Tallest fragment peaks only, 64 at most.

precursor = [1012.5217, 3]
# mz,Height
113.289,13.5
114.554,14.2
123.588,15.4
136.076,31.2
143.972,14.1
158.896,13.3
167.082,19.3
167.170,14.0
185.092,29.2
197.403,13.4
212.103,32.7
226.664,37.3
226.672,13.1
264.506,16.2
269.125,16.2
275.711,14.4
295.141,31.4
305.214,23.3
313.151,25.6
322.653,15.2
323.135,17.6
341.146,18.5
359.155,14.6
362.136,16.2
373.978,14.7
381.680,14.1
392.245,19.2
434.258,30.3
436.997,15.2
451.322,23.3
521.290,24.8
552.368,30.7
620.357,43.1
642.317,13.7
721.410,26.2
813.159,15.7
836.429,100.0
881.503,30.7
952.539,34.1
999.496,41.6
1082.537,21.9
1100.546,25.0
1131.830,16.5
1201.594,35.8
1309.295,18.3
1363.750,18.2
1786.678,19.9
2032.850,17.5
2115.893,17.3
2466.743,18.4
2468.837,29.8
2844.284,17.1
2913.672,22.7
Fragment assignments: 451.32 = y1 +K(+304.21), 552.37 = y2 +T, 881.50 = y5 +TNN, 952.54 = y6 +A, 1363.75 = y10, 434.26 = b1 +(+304.21)-E, 521.29 = b2 +S, 620.36 = b3 +V, 721.41 = b4 +T, 836.43 = b5 +D, 999.50 = b6 +Y, 1100.55 = b7 +T, 1201.59 = b8 +T, 1082.54 = b7-18, 167.08 = int(PS-18), 185.09 = int(PS), 212.10 = int(PN), 295.14 = int(PNT-18), 313.15 = int(PNT), 359.16 = int(PSSS), 136.08 = immonium Y, 305.21 = cleaved tag
Likeliest peptide: (+304.21)-ESVTDYTTPSSSLPNTVATNNTK(+304.21)
Est. probability: 0.99
Mods: a TMTpro tag on the N-terminus and a TMTpro tag on K23
Molecular formula: C117[13C]14H213N29[15N]4O48
Precursor mass error: -5.2 ppm
Stretches of unproven order: P9-L13, P14-V17, T19-N21

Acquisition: The sample material stems from Homo sapiens. Recorded for this sample: strain: LNCaP; material: nuclear lysate. Digestion of the proteins employed trypsin. Data were collected with HCD fragmentation on Orbitrap Exploris 480.